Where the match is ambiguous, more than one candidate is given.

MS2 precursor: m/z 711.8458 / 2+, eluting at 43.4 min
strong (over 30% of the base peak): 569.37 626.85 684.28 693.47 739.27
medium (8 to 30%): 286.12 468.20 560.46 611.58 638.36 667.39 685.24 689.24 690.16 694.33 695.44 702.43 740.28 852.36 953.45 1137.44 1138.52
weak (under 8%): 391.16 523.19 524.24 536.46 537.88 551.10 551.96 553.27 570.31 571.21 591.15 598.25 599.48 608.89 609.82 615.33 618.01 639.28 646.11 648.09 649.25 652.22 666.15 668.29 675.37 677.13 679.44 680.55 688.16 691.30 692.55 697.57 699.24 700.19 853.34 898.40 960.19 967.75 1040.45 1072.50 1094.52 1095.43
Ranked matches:
- VADPSTITDSNFR (99%)
Elemental formula: C60H95N17O23 | Monoisotopic mass: 1421.6787 Da | Intensity explained: 57% | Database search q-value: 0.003 | Specificity: one end was not made by the enzyme
Labelled peaks: b3 286.12, y8-H2O++ 468.20, y4 523.19, b6-H2O 553.27, y10-H2O++ 560.46, y10++ 569.37, b6 571.21, y11++ 626.85, y5 638.36, y5 iso1 639.28, b7 684.28, b7 iso1 685.24, y6 739.27, y6 iso1 740.28, y7 852.36, y7 iso1 853.34, y8 953.45, y9 1040.45, y10 1137.44, y10 iso1 1138.52

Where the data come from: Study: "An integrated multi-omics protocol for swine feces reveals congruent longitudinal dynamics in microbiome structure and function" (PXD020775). This sample is of Sus scrofa domesticus origin. Recorded for this sample: strain: German landrace; material: feces; health: healthy; time: day 30; extract: TRIzol protein extract, in-gel tryptic digest; fraction: gel slice 03. The protease used was trypsin. The mass spectrometer used was LTQ Orbitrap Velos, with CID as the fragmentation method. Low-resolution MS/MS; allow 0.5 m/z on fragment masses.